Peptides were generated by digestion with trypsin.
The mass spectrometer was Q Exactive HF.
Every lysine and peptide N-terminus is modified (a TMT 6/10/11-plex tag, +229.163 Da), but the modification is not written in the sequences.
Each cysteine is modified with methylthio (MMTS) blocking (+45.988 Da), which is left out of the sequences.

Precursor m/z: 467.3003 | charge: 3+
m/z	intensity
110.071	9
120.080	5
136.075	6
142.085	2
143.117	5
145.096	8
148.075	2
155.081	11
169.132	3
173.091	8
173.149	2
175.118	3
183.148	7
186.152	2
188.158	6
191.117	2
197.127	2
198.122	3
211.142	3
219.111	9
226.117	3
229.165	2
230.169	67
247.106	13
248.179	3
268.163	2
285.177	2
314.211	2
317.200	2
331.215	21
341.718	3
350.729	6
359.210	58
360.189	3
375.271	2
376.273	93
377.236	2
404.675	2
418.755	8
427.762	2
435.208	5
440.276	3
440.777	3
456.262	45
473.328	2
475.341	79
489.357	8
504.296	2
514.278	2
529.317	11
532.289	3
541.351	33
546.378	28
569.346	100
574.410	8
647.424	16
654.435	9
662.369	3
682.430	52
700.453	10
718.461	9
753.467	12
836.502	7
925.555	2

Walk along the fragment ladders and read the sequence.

The precursor's neutral mass is 1398.879 Da, given m/z 467.3003 and charge 3+.

y series, reading in from the C-terminus, initial value water plus a proton (19.018):
y1 376.273: +357.255 = K(+229.16)
y2 475.341: +99.068 = V
y3 546.378: +71.037 = A
y4 647.424: +101.046 = T
y5 718.461: +71.037 = A
The gap from the last y ion to the whole peptide (MH+) is 681.43, which corresponds to unidentified residues

b ladder, read from the N-terminal end, beginning with a proton (1.007):
b1 359.210: +358.203 = E with the terminal +229.16
b2 456.262: +97.052 = P
b3 569.346: +113.084 = L/I
b4 682.430: +113.084 = L/I
b5 753.467: +71.037 = A
b7 925.555: +172.088 = possibly A + T
Gap between the last b ion and the whole peptide (MH+, less water): 456.32 = possibly K(+229.16) + V

EPLIATAVK matches; calculated mass 1398.885 Da. Caveat: nothing in these steps tells L from I.

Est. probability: 0.99
Marked peaks: 145.096 -> internal AT-CO, 155.081 -> internal AT-H2O, 173.091 -> internal AT, 183.148 -> internal PL-CO, 211.142 -> internal PL, 230.169 -> tag ion, 331.215 -> a1, 350.729 -> y5-H2O²⁺, 359.210 -> b1, 376.273 -> y1, 456.262 -> b2, 475.341 -> y2, 541.351 -> a3, 546.378 -> y3, 569.346 -> b3, 647.424 -> y4, 654.435 -> a4, 682.430 -> b4, 700.453 -> y5-H2O, 718.461 -> y5, 753.467 -> b5, 836.502 -> b6-H2O, 925.555 -> b7